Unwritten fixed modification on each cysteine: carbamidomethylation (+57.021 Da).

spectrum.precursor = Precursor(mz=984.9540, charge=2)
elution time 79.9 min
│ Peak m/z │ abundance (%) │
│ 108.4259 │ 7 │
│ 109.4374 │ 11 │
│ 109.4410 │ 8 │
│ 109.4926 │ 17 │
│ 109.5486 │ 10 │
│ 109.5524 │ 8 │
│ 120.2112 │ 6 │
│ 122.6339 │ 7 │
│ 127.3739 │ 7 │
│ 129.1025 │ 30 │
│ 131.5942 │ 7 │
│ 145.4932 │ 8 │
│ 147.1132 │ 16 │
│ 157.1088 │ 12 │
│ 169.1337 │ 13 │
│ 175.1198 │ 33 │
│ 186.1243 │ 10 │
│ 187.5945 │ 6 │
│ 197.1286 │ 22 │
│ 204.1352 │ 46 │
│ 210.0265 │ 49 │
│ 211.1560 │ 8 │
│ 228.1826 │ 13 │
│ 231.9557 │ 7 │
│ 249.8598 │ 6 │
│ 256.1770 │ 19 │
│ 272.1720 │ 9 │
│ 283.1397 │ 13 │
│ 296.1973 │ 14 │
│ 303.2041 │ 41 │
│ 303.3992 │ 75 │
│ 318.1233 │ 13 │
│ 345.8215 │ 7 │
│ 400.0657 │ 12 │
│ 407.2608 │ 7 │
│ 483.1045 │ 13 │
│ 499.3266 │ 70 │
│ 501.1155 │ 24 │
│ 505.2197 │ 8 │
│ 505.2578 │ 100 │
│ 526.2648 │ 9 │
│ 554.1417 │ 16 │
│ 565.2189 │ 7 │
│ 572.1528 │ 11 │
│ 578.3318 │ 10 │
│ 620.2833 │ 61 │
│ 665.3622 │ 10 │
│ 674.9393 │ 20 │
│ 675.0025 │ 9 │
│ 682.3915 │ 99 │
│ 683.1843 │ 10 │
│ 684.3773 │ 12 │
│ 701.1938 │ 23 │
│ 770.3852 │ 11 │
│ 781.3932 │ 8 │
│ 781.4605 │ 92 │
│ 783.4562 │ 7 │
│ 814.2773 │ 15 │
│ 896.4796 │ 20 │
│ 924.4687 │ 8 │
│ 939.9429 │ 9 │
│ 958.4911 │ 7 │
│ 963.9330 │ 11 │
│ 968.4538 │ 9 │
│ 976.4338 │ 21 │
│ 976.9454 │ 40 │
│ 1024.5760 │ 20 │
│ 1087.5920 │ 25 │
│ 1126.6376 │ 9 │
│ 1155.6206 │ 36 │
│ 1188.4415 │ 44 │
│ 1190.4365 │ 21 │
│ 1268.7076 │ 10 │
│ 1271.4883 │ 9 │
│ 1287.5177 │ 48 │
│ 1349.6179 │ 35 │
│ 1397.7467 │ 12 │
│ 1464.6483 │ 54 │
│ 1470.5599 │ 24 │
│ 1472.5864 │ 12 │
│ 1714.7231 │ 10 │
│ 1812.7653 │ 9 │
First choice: RVPTIDQCYTDDAVCR
How sure: 90%
Chemical formula: C80H129N25O29S2; Mass error: +5.3 ppm; Intensity explained: 30%; Bond coverage: 5 of 15; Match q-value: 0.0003; Order taken from the database: R1-V2, P3-D6, Q7-D11, A13-C15
Assignments: y1-H2O at 157.1088; y1 at 175.1198; a2 at 228.1826; b2 at 256.1770; y2-NH3 at 318.1233; y4 at 505.2578; y5 at 620.2833; b6-NH3 at 665.3622; b6 at 682.3915; precursor-NH3(2+) at 976.4338; y10 at 1287.5177; b11 at 1349.6179; b12 at 1464.6483

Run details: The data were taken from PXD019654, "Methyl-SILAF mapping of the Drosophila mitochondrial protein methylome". Organism of origin: Drosophila melanogaster. Peptides were produced with trypsin as the protease. For these spectra the fragmentation method was HCD.